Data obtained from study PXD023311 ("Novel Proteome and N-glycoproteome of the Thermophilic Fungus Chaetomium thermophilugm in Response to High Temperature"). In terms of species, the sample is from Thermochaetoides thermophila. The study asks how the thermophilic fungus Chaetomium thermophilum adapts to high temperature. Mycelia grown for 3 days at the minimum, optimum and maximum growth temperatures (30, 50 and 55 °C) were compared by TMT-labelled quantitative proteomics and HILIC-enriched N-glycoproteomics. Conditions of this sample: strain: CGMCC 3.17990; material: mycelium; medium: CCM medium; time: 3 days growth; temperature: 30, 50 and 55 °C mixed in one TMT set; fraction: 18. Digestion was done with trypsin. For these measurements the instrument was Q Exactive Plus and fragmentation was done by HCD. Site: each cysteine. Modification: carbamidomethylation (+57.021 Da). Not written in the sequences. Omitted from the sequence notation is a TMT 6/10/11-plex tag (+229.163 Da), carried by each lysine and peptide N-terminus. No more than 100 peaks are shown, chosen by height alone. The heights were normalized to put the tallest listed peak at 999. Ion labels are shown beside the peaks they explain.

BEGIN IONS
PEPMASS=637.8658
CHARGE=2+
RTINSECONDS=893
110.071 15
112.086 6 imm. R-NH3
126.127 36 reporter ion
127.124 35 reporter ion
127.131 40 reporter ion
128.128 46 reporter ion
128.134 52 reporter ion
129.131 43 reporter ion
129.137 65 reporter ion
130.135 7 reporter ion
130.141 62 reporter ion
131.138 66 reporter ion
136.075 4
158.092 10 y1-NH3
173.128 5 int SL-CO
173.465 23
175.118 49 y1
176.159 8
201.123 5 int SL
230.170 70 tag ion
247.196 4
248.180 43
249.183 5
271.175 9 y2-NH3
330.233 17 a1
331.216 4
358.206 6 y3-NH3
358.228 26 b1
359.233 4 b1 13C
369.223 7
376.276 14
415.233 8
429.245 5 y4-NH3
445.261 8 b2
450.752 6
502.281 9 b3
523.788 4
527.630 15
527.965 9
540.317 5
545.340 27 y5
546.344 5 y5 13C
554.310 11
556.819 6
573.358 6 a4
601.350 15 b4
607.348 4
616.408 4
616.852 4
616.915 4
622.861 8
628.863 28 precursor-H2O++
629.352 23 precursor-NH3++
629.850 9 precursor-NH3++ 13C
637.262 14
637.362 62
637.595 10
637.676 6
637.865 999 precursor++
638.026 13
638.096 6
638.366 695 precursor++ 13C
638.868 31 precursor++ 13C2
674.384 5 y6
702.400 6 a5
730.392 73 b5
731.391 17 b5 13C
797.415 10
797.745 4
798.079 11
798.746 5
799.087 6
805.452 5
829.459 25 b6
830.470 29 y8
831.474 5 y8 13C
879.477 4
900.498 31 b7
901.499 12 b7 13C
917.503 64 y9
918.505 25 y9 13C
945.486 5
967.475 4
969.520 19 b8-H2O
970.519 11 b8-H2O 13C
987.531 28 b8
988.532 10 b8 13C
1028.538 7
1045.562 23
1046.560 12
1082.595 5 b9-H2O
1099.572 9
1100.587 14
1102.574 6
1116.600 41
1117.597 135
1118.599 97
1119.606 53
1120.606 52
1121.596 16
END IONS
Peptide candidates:
- QSGVEVASLR, probability 99%
Modifications: only the fixed ones
Chemical formula: C51[13C]4H96N15[15N]O18
Calculated monoisotopic mass: 1273.7193 Da
Error: -1.8 ppm
Intensity explained: 77%
Cleavages seen: 9 of 9
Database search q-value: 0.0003
Protein match: F-box domain-containing protein (CTHT_0019790, G0S361)
Species: Chaetomium thermophilum
Observed mass: 1273.717 Da
Residues whose order the peaks leave open: none